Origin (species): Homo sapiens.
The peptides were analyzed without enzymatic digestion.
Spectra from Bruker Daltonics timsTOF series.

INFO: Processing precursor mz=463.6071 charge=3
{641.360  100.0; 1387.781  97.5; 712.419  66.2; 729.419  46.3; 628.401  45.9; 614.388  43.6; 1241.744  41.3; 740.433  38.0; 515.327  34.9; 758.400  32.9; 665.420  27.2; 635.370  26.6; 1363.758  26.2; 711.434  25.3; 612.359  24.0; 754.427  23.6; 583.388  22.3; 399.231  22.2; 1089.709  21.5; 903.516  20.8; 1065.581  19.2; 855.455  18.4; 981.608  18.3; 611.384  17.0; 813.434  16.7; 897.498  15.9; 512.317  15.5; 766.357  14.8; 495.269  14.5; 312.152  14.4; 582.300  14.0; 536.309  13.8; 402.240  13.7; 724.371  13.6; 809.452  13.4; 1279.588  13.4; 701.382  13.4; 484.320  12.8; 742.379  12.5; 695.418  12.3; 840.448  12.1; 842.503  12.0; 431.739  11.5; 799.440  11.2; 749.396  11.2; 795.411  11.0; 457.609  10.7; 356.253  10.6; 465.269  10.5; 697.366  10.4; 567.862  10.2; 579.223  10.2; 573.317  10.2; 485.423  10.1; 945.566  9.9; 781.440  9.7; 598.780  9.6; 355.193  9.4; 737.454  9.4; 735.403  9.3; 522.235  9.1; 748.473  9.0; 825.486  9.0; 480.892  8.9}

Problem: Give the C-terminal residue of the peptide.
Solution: The residue is phenylalanine (F).

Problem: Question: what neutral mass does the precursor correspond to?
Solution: Result 1387.799 Da; calc: (m/z − 1.00728) × 3.

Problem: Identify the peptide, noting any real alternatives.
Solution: RELLEIVKKNF
Probability: 99%
Other contenders: none

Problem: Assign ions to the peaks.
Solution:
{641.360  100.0 b5; 1387.781  97.5 unknown; 712.419  66.2 unknown; 729.419  46.3 unknown; 628.401  45.9 unknown; 614.388  43.6 unknown; 1241.744  41.3 unknown; 740.433  38.0 unknown; 515.327  34.9 unknown; 758.400  32.9 unknown; 665.420  27.2 unknown; 635.370  26.6 y5; 1363.758  26.2 unknown; 711.434  25.3 unknown; 612.359  24.0 b10^2+; 754.427  23.6 b6; 583.388  22.3 unknown; 399.231  22.2 b3; 1089.709  21.5 unknown; 903.516  20.8 unknown; 1065.581  19.2 unknown; 855.455  18.4 unknown; 981.608  18.3 b8; 611.384  17.0 unknown; 813.434  16.7 unknown; 897.498  15.9 unknown; 512.317  15.5 b4; 766.357  14.8 unknown; 495.269  14.5 b4-NH3; 312.152  14.4 unknown; 582.300  14.0 unknown; 536.309  13.8 y4; 402.240  13.7 unknown; 724.371  13.6 unknown; 809.452  13.4 unknown; 1279.588  13.4 unknown; 701.382  13.4 unknown; 484.320  12.8 a4; 742.379  12.5 unknown; 695.418  12.3 unknown; 840.448  12.1 unknown; 842.503  12.0 unknown; 431.739  11.5 unknown; 799.440  11.2 unknown; 749.396  11.2 unknown; 795.411  11.0 unknown; 457.609  10.7 parent-H2O^3+; 356.253  10.6 unknown; 465.269  10.5 unknown; 697.366  10.4 unknown; 567.862  10.2 unknown; 579.223  10.2 unknown; 573.317  10.2 unknown; 485.423  10.1 unknown; 945.566  9.9 unknown; 781.440  9.7 unknown; 598.780  9.6 unknown; 355.193  9.4 unknown; 737.454  9.4 unknown; 735.403  9.3 unknown; 522.235  9.1 unknown; 748.473  9.0 y6; 825.486  9.0 unknown; 480.892  8.9 unknown}

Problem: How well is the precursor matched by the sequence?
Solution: The calculated m/z equals 463.6135; accordingly, the error equals -13.9 ppm.

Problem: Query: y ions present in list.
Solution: y4, y5 and y6.

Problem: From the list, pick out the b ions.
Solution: b3, b4, b5, b6, b8 and b10.

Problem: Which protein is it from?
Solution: S-adenosylmethionine synthase isoform type-2 (MAT2A, P31153), residues 343 to 353.